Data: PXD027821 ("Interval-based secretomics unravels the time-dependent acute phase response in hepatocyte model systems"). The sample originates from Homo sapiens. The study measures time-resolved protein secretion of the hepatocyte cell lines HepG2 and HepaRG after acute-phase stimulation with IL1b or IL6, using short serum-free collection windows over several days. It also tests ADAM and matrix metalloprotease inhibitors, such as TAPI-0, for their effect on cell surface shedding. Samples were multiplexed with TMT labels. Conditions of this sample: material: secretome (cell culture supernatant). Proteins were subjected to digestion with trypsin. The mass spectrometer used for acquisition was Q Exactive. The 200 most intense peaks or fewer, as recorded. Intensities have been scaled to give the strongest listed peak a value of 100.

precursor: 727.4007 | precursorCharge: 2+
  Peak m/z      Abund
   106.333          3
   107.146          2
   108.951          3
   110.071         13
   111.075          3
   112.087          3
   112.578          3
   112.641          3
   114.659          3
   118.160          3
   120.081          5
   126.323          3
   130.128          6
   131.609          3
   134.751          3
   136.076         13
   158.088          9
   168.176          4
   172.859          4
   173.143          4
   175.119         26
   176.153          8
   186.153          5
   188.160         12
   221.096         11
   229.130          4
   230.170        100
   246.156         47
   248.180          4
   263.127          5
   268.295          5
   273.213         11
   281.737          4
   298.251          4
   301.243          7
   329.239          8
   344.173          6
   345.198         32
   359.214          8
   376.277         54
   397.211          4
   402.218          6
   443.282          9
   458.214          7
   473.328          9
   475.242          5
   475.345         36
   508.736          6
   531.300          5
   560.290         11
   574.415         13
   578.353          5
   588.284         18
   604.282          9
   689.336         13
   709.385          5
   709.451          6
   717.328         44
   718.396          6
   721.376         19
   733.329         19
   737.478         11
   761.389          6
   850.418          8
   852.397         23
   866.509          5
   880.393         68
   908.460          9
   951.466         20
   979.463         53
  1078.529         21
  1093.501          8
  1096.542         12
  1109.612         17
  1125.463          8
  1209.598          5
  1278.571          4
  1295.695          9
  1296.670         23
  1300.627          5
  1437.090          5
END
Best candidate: [TMT6plex]-DGGQ[Deamidated]EYVVK[TMT6plex] [almost certain, 98%]
Calculated mass: 1452.7866 Da
Precursor error: +0.2 ppm
Source protein: Periplakin (PPL, O60437)
Species: Homo sapiens
Measured neutral mass: 1452.787 Da
Peak labels: [(230.170, "whole tag"), (880.393, "b6"), (376.277, "y1"), (979.463, "b7"), (717.328, "b5"), (475.345, "y2"), (345.198, "b1"), (852.397, "a6"), (1078.529, "b8"), (951.466, "a7"), (588.284, "b4"), (1109.612, "y8"), (689.336, "a5"), (574.415, "y3"), (136.076, "imm Y"), (560.290, "a4"), (737.478, "y4"), (402.218, "b2"), (130.128, "reporter"), (718.396, "precursor-H2O++")]